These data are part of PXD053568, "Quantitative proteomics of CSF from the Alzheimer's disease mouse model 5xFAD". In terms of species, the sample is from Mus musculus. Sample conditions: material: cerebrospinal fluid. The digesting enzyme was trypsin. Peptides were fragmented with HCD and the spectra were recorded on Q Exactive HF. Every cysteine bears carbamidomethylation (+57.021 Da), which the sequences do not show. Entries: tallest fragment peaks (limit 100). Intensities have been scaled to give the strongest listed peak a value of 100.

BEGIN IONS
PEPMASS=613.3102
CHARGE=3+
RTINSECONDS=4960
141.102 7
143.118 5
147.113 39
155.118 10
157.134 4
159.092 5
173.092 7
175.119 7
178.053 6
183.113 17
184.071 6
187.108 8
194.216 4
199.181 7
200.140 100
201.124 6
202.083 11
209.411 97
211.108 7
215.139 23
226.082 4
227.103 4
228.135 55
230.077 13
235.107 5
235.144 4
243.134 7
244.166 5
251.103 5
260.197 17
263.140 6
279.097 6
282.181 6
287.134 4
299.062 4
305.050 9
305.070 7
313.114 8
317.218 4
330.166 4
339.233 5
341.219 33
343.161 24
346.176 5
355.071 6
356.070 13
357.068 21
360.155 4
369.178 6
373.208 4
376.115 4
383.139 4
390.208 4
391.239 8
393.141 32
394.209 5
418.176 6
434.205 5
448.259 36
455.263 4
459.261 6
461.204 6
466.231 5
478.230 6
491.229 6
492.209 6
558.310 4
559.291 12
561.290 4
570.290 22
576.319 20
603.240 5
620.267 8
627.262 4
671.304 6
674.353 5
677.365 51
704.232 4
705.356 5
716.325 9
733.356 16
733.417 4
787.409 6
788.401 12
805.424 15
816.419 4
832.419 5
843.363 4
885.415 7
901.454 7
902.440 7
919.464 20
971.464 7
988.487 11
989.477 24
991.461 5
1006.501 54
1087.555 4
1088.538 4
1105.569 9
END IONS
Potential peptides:
#1 NLINDYVSNQTQGMIK - 99%
Mods: none | Calculated monoisotopic mass: 1836.9040 Da | Precursor error: +2.6 ppm | Matched intensity: 61% | Taxon: Mus musculus | Neutral mass: 1836.909 Da
Fragment assignments: 147.113 y(1), 184.071 int(SN-H2O), 187.108 int(VS), 200.140 a(2), 202.083 int(SN), 211.108 b(2)-NH3, 228.135 b(2), 230.077 int(ND), 235.144 int(YV-CO), 251.103 int(DY-CO), 260.197 y(2), 263.140 int(YV), 279.097 int(DY), 287.134 int(TQG), 341.219 b(3), 343.161 int(IND), 391.239 y(3), 393.141 int(NDY), 394.209 y(7)-H2O++, 418.176 int(TQGM), 448.259 y(4), 455.263 b(4), 492.209 int(NDYV), 559.291 y(5)-NH3, 570.290 b(5), 576.319 y(5), 677.365 y(6), 705.356 a(6), 716.325 b(6)-NH3, 733.356 b(6), 787.409 y(7)-H2O, 788.401 y(7)-NH3, 805.424 y(7), 832.419 b(7), 919.464 prec++, 988.487 y(9)-H2O, 989.477 y(9)-NH3, 1006.501 y(9), 1087.555 y(10)-H2O, 1088.538 y(10)-NH3, 1105.569 y(10)